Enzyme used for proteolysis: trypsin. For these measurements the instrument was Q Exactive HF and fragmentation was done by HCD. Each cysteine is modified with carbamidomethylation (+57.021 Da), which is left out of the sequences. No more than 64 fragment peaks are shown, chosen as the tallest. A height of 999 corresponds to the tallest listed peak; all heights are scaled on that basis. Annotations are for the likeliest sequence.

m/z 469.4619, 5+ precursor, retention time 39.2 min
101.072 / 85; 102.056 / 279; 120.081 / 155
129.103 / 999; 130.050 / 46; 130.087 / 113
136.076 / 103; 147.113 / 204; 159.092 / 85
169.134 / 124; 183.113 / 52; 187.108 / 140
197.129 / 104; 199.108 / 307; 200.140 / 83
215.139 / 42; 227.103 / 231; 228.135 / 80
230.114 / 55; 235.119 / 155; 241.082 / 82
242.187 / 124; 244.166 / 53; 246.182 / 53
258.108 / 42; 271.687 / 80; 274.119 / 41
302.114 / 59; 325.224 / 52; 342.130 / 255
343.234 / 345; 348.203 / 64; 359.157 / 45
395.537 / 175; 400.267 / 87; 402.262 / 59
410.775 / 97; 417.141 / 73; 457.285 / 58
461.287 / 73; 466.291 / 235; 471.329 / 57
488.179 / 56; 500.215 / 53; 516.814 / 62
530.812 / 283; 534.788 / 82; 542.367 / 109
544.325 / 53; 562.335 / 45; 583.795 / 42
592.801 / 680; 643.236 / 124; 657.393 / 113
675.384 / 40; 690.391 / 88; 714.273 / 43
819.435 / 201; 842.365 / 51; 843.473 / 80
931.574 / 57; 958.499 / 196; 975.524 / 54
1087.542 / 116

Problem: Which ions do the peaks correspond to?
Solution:
| m/z | ion |
|---|---|
| 147.113 | y1 +K |
| 246.182 | y2 +V |
| 343.234 | y3 +P |
| 471.329 | y4 +K |
| 542.367 | y5 +A |
| 271.687 | y5^2 |
| 657.393 | y6 +D |
| 843.473 | y7 +W |
| 958.499 | y8 +D |
| 1087.542 | y9 +E |
| 592.801 | y10^2 +P |
| 395.537 | y10^3 |
| 242.187 | b2 +LK |
| 402.262 | b7^2 |
| 931.574 | b8 +Q |
| 466.291 | b8^2 |
| 530.812 | b9^2 +E |
| 129.103 | y1-H2O |
| 130.087 | y1-NH3 |
| 325.224 | y3-H2O |
| 583.795 | y10-H2O^2 |
| 457.285 | b8-H2O^2 |
| 169.134 | int(VP-CO) |
| 197.129 | int(VP) |
| 199.108 | int(PE-CO) |
| 200.140 | int(AK) |
| 215.139 | int(LT) |
| 227.103 | int(PE) |
| 230.114 | int(TQ) |
| 235.119 | int(PH) |
| 258.108 | int(QE) |
| 274.119 | int(DW-CO) |
| 302.114 | int(DW) |
| 342.130 | int(PED) |
| 348.203 | int(PHL) |
| 359.157 | int(TQE) |
| 417.141 | int(DWD) |
| 461.287 | int(PHLL) |
| 488.179 | int(DWDA) |
| 562.335 | int(PHLLT) |
| 643.236 | int(PEDWD) |
| 690.391 | int(PHLLTQ) |
| 714.273 | int(PEDWDA) |
| 101.072 | Q immonium |
| 102.056 | E immonium |
| 159.092 | W immonium |

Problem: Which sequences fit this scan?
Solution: LKPHLLTQEVPEDWDAKPVK
Posterior probability: 0.99

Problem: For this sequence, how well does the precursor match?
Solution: The calculated m/z comes out at 469.4600, for an error of +4.1 ppm.